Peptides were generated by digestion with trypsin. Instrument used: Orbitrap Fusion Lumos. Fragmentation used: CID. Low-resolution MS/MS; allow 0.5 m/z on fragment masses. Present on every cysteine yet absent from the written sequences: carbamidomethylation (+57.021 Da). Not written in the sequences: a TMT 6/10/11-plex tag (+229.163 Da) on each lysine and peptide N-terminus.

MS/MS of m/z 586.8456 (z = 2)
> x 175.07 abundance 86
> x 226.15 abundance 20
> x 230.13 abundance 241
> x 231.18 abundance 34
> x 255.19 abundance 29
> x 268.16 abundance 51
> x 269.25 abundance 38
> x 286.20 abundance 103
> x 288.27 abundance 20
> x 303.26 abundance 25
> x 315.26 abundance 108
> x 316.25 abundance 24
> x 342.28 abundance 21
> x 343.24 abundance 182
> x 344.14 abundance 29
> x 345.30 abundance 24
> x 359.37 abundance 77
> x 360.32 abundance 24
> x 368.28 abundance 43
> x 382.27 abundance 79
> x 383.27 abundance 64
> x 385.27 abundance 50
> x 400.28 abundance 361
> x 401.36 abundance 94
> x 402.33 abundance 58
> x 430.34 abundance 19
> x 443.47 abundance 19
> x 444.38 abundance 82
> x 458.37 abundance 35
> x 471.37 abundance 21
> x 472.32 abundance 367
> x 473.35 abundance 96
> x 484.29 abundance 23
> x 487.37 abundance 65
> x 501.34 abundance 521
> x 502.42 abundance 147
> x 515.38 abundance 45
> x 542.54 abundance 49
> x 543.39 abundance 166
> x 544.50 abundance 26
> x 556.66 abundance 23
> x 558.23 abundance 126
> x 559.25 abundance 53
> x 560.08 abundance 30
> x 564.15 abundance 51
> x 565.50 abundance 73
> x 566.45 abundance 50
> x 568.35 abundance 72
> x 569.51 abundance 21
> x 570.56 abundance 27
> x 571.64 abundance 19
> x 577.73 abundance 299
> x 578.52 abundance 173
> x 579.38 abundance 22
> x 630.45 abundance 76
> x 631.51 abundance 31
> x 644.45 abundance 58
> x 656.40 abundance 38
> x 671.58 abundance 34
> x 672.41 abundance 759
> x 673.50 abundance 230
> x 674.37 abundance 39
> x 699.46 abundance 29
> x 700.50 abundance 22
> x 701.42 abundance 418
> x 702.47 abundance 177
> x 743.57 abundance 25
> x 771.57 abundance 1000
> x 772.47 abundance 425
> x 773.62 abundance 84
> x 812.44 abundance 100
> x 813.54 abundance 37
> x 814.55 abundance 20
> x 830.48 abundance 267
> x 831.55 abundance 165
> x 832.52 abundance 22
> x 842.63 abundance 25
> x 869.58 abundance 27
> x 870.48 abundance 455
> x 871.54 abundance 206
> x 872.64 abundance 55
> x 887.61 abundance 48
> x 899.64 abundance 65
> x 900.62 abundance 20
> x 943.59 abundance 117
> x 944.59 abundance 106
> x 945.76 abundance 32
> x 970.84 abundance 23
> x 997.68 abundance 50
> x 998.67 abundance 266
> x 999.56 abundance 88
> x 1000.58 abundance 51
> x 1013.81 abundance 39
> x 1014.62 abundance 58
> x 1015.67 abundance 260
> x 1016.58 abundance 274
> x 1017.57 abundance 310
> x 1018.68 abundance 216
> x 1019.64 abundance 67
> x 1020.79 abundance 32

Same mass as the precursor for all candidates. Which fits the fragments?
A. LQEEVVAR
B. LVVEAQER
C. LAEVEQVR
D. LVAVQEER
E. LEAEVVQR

LEAEVVQR, labeled E. A count of matched b and y ions gives 8 for A, 6 for B, 10 for C, 5 for D and 15 for E.

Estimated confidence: 0.99
Marked peaks:
y1	175.07
y2	303.26
y4	501.34
y5	630.45
y6	701.42
y7	830.48
b1	343.24
b2	472.32
b3	543.39
b4	672.41
b5	771.57
b6	870.48
b7	998.67
y2-17	286.20
y3-17	385.27
y4-17	484.29
y7-18	812.44
a1	315.26
a2	444.38
a3	515.38
a4	644.45
prec-18^2	577.73
b2 13C	473.35
y4 13C	502.42
b3 13C	544.50
y5 13C	631.51
b4 13C	673.50
y6 13C	702.47
b5 13C	772.47
y7 13C	831.55
b6 13C	871.54
b7 13C	999.56